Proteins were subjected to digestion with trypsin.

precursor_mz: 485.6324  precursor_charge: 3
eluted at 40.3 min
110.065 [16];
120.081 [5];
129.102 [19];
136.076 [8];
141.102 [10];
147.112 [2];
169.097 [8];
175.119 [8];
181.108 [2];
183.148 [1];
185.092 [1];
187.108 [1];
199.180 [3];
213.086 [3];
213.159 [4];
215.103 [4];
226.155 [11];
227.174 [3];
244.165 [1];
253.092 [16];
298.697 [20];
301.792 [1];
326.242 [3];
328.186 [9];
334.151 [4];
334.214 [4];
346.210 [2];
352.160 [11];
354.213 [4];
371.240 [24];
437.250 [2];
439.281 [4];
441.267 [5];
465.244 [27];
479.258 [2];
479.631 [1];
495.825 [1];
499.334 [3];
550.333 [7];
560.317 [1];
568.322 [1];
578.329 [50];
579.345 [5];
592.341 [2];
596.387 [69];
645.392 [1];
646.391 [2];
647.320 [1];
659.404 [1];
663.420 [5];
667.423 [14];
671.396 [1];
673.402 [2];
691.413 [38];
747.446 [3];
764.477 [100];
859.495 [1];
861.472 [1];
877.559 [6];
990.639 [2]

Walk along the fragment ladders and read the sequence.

With m/z 485.6324 and charge 3+, the precursor has a neutral mass of 1453.875 Da.

For the y series, read from the C-terminus and start from water plus a proton (19.018):
y1 175.119: +156.101 = R
y3 371.240: +196.121 = a gap that fits P + V (order open)
y4 499.334: +128.094 = K
y5 596.387: +97.053 = P
y6 667.423: +71.036 = A
y7 764.477: +97.054 = P
y8 877.559: +113.082 = L/I
y9 990.639: +113.080 = L/I
From the final y ion to the full peptide (MH+): 464.24 = a gap (residues unknown)

b series read N-terminus first; origin at a proton (1.007):
b2 253.092: +252.085 = a gap that fits D + H (order open)
b3 352.160: +99.068 = V
b4 465.244: +113.084 = L/I
b5 578.329: +113.085 = L/I
b6 691.413: +113.084 = L/I
b8 859.495: +168.082 = a gap that fits A + P (order open)

Sequence with mass gaps: <252.085>VLLLPAPK<196.121>R. L = Leu or Ile.

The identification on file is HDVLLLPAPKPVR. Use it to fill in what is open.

HD weighs 252.086, for the gap of 252.085.
PV weighs 196.121, for the gap of 196.121.
Its calculated mass is 1453.877 Da, and the precursor gives 1453.875.

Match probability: 99%
Fragment ions:
141.102 → int(PA-CO)
169.097 → int(PA)
175.119 → y1
187.108 → int(DV-CO)
199.180 → int(LL-CO)
213.159 → int(VL)
215.103 → int(DV)
226.155 → int(PK)
227.174 → int(LL)
253.092 → b2
298.697 → y5(2+)
326.242 → int(VLL)
328.186 → int(DVL)
334.151 → b3-H2O
334.214 → y6(2+)
346.210 → b6(2+)
352.160 → b3
354.213 → y3-NH3
371.240 → y3
437.250 → a4
439.281 → y8(2+)
441.267 → int(DVLL)
465.244 → b4
479.631 → precursor-H2O(3+)
495.825 → y9(2+)
499.334 → y4
550.333 → a5
560.317 → b5-H2O
578.329 → b5
596.387 → y5
663.420 → a6
667.423 → y6
673.402 → b6-H2O
691.413 → b6
747.446 → y7-NH3
764.477 → y7
859.495 → b8
877.559 → y8
990.639 → y9